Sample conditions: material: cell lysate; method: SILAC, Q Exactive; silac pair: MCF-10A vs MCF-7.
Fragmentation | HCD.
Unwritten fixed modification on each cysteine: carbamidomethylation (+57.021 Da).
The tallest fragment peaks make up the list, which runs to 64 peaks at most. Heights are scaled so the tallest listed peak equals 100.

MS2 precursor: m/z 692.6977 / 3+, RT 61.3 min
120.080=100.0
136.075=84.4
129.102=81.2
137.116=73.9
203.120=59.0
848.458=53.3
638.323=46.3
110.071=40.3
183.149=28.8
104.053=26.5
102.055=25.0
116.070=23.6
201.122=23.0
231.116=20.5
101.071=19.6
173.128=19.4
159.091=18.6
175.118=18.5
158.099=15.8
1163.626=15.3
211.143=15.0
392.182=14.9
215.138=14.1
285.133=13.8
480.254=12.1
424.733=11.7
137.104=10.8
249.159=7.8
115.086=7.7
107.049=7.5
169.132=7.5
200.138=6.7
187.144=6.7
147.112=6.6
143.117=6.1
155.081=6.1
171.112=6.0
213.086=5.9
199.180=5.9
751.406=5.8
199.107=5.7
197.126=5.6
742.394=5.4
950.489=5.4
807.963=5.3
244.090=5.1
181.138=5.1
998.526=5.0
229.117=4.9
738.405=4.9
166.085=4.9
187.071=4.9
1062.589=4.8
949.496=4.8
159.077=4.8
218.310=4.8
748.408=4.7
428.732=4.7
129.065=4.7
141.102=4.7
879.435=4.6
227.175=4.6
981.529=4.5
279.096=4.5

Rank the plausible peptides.
1. MVYDLYKTLTPISAAYAR (prob. 99%)

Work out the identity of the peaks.
136.075 is immonium Y, 203.120 is a2, 848.458 is y8, 638.323 is y6, 104.053 is immonium M, 231.116 is b2, 175.118 is y1, 1163.626 is y11, 392.182 is internal-YDL, 480.254 is y4, 424.733 is y8^2, 751.406 is y7, 1062.589 is y10, 949.496 is y9

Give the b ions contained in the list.
b2.

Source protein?
Bifunctional purine biosynthesis protein ATIC (ATIC, P31939), residues 288 to 305.

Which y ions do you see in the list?
y1, y4, y6, y7, y8, y9, y10 and y11.